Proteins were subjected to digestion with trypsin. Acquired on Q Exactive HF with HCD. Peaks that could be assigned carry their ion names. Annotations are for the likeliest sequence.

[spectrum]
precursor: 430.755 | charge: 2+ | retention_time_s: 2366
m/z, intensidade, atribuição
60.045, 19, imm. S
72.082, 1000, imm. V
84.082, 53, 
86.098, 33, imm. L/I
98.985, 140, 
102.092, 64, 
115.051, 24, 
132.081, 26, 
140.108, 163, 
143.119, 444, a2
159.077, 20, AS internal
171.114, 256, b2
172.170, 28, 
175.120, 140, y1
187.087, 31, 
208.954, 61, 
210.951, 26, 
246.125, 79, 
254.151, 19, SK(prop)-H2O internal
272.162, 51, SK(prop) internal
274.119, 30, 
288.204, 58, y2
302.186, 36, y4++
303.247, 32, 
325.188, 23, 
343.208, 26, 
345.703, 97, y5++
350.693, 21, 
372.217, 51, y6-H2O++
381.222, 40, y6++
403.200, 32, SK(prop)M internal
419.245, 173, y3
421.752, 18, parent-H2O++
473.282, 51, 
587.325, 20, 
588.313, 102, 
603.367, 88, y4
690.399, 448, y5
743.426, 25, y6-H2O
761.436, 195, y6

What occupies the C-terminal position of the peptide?
Arginine, symbol R.

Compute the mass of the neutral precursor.
Mass (neutral) 859.495 Da, computed as (m/z − 1.00728) × 2.

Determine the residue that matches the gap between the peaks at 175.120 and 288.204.
The gap is 113.084, which matches leucine or isoleucine (L/I), residue mass 113.084.

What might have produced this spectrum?
VASK(prop)MLR (confidence 0.90)

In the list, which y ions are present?
y1, y2, y3, y4, y5 and y6.

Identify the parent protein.
Mitochondrial-processing peptidase subunit alpha (PMPCA, Q10713), residues 480 to 486.